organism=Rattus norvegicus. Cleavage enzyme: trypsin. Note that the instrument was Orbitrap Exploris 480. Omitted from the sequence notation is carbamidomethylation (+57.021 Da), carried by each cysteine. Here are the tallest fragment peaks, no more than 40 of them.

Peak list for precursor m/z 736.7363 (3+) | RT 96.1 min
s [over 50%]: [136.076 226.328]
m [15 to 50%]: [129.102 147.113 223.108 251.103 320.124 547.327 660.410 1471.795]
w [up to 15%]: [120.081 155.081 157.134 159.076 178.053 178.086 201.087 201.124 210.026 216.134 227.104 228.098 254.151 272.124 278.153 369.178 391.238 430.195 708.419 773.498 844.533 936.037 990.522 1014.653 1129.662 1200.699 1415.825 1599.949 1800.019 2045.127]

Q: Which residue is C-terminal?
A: K, lysine.

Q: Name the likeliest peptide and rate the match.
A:
1. YSSAAEAISKADGLAIIGVLMK (very strong, 99%)

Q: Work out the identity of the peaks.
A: 129.102 is y(1)-H2O, 136.076 is imm(Y), 147.113 is y(1), 159.076 is internal SA, 201.087 is internal AE, 201.124 is internal IS, 216.134 is internal SK, 223.108 is a(2), 251.103 is b(2), 272.124 is internal AAE, 278.153 is y(2), 320.124 is b(3)-H2O, 391.238 is y(3), 547.327 is y(5), 660.410 is y(6), 708.419 is y(14)^2, 773.498 is y(7), 844.533 is y(8), 936.037 is y(19)^2, 1129.662 is y(11), 1200.699 is y(12), 1415.825 is y(14), 1599.949 is y(16), 1800.019 is y(18), 2045.127 is y(21)

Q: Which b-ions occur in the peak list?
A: b2.

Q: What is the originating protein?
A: Carbonic anhydrase 1 (Ca1, B0BNN3), residues 129 to 150.

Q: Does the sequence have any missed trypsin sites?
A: After K10; 1 in total.

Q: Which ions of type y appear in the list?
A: y1, y2, y3, y5, y6, y7, y8, y11, y12, y14, y16, y18, y19 and y21.